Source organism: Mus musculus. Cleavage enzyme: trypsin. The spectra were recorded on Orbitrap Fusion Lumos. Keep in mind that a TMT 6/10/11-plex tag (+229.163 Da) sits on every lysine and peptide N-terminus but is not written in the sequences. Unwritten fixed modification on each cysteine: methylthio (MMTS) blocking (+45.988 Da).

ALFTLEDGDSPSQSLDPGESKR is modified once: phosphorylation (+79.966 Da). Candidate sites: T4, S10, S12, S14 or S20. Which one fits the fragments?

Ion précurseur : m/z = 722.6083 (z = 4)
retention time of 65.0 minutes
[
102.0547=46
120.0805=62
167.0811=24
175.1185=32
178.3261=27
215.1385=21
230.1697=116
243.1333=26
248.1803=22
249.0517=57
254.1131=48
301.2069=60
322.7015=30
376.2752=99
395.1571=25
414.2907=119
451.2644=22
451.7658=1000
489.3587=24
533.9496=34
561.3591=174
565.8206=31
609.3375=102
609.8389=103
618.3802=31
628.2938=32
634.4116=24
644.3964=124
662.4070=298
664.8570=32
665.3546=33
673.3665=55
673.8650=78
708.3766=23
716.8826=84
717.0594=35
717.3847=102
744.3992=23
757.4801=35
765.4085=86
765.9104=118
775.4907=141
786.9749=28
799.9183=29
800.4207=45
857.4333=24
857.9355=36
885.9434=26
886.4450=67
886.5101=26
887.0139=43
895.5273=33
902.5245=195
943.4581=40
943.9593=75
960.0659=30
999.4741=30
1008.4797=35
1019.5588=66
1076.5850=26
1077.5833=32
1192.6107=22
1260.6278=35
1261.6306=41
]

S10 bears the modification, and the peptide is ALFTLEDGDS(ph)PSQSLDPGESKR. With the modification on S10 there is a fit to y11++ at 716.8826 and y12++ at 765.4085; with it on S12 there is not. The ion evidence from y9++ at 609.3375, y11++ at 716.8826 and y12++ at 765.4085 matches a modified S10 and not a modification on S14. Take b4 at 662.4070, b5 at 775.4907 and b7 at 1019.5588: this evidence fits S10 and not T4.

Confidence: near certain
Explained peaks: {"102.0547": "Imm-E", "120.0805": "Imm-F", "175.1185": "y1", "215.1385": "int(TL)", "230.1697": "tag ion", "243.1333": "int(LE)", "301.2069": "b1", "414.2907": "b2", "451.7658": "y6++", "561.3591": "b3", "565.8206": "y8++", "609.3375": "y9++", "609.8389": "y9++ M+1", "628.2938": "int(PSQSLD)", "634.4116": "a4", "644.3964": "b4-H2O", "662.4070": "b4", "664.8570": "y10-NH3++", "665.3546": "y10-NH3++ M+1", "673.3665": "y10++", "673.8650": "y10++ M+1", "716.8826": "y11++", "717.3847": "y11++ M+1", "757.4801": "b5-H2O", "765.4085": "y12++", "765.9104": "y12++ M+1", "775.4907": "b5", "799.9183": "y13-H3PO4++", "800.4207": "y13-H3PO4++ M+1", "857.4333": "y14-H3PO4++", "857.9355": "y14-H3PO4++ M+1", "885.9434": "y15-H3PO4++", "902.5245": "y6", "943.4581": "y16-H3PO4++", "943.9593": "y16-H3PO4++ M+1", "1019.5588": "b7", "1076.5850": "b8", "1077.5833": "b8 M+1", "1260.6278": "b10-H3PO4", "1261.6306": "b10-H3PO4 M+1"}